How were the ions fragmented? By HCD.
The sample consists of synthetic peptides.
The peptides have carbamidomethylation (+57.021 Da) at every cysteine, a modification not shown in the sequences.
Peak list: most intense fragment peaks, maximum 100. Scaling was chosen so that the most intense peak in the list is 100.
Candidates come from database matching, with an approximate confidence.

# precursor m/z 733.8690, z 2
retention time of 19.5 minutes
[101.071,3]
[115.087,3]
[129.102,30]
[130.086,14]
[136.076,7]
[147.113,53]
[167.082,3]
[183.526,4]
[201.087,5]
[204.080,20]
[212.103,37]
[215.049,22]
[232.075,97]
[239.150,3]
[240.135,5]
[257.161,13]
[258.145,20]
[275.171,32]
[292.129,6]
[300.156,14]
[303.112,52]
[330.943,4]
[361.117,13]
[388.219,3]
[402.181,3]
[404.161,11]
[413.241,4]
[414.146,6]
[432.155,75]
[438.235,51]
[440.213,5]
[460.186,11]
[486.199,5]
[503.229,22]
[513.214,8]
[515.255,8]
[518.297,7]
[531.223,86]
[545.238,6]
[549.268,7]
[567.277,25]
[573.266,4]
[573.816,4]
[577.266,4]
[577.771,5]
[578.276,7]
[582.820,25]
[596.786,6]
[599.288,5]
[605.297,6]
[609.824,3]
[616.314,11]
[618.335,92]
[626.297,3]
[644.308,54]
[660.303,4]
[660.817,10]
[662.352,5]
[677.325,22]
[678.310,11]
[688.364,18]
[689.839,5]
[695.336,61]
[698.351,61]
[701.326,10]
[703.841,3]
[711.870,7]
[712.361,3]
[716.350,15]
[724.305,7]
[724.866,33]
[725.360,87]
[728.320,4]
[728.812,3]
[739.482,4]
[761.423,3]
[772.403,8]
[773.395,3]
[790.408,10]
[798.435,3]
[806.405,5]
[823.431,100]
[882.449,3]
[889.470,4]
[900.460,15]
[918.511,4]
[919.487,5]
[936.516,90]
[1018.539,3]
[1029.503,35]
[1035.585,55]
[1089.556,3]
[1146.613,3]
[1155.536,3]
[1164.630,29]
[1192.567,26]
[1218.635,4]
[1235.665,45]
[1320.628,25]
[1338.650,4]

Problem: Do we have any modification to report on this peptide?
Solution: None.

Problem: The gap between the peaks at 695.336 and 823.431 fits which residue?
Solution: Gap: 128.095 | Match: lysine (K) | Residue mass: 128.095

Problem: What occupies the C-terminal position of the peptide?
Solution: That is lysine (K).

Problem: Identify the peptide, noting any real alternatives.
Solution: ACAEVIKQEYQK
Estimated probability: 0.99

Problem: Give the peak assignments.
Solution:
  823.431 y6
  232.075 b2
  618.335 y10++
  936.516 y7
  725.360 p-NH3++
  531.223 b5
  432.155 b4
  695.336 y5
  698.351 y11++
  1035.585 y8
  644.308 b6
  147.113 y1
  303.112 b3
  438.235 y3
  1235.665 y10
  1029.503 b9
  724.866 p-H2O++
  275.171 y2
  129.102 y1-H2O
  1164.630 y9
  1192.567 b10
  567.277 y4
  582.820 y9++
  1320.628 b11
  677.325 y5-H2O
  503.229 a5
  258.145 y2-NH3
  204.080 a2
  900.460 b8
  300.156 int AEV
  130.086 y1-NH3
  257.161 y2-H2O
  361.117 int CAE
  678.310 y5-NH3
  404.161 a4
  616.314 a6
  460.186 int CAEV
  660.817 b11++
  513.214 b5-H2O
  772.403 b7
  515.255 b9++
  549.268 y4-H2O
  518.297 y8++
  136.076 imm(Y)
  596.786 b10++
  292.129 int YQ
  414.146 b4-H2O
  919.487 y7-NH3
  806.405 y6-NH3
  201.087 int AE
  689.839 y11-NH3++
  573.816 y9-H2O++
  1218.635 y10-NH3
  413.241 int AEVI
  918.511 y7-H2O
  1146.613 y9-H2O
  626.297 b6-H2O
  882.449 b8-H2O
  609.824 y10-NH3++
  101.071 imm(Q)

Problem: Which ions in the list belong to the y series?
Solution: y1, y2, y3, y4, y5, y6, y7, y8, y9, y10 and y11.

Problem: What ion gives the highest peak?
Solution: The m/z 823.431 peak is y6, meaning the last 6 residues (KQEYQK), charge 1+.